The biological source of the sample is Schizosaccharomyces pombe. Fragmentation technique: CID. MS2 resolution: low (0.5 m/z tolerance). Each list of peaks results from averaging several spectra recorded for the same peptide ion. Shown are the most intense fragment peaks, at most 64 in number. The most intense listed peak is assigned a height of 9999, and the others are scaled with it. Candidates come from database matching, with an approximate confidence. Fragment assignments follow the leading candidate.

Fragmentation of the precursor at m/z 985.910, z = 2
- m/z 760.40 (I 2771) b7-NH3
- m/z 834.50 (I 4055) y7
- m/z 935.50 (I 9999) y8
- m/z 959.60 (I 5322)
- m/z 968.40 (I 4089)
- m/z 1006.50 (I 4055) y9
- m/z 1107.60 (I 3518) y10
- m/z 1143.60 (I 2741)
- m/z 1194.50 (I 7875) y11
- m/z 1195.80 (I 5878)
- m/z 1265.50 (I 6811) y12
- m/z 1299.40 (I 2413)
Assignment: DAEM[+15.9949]NEASTATSENEDLK
Conf.: probable
Other candidates: none close
Elemental formula: C76H123N21O38S | Explained intensity: 66% | Cleavages seen: 6 of 17 | Source protein: Chromatin-remodeling ATPase INO80 (ino80, O14148) | Species: Schizosaccharomyces pombe | Residues whose order the peaks leave open: D1-E6, S12-K18